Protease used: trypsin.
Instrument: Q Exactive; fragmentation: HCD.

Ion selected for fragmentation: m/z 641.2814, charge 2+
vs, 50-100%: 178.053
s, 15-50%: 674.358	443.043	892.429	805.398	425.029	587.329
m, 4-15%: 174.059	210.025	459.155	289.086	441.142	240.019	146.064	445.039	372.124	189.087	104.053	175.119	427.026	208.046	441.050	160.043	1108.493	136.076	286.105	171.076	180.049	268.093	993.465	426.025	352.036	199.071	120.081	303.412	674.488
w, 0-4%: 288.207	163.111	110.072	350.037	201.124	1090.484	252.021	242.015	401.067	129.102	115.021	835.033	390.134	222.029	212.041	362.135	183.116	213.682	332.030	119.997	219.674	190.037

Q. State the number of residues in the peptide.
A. Peptide length = 11 residues.

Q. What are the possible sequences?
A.
1. (ac)-MDTSMSGNQIR: 99%

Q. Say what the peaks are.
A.
| m/z | ion |
|---|---|
| 175.119 | y1 |
| 288.207 | y2 |
| 587.329 | y5 |
| 674.358 | y6 |
| 805.398 | y7 |
| 892.429 | y8 |
| 993.465 | y9 |
| 1108.493 | y10 |
| 174.059 | b1 |
| 289.086 | b2 |
| 390.134 | b3 |
| 1090.484 | y10-H2O |
| 372.124 | b3-H2O |
| 459.155 | b4-H2O |
| 146.064 | a1 |
| 362.135 | a3 |
| 104.053 | immonium M |

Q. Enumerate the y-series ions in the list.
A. y1, y2, y5, y6, y7, y8, y9 and y10.

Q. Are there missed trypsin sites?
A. Missed sites: 0.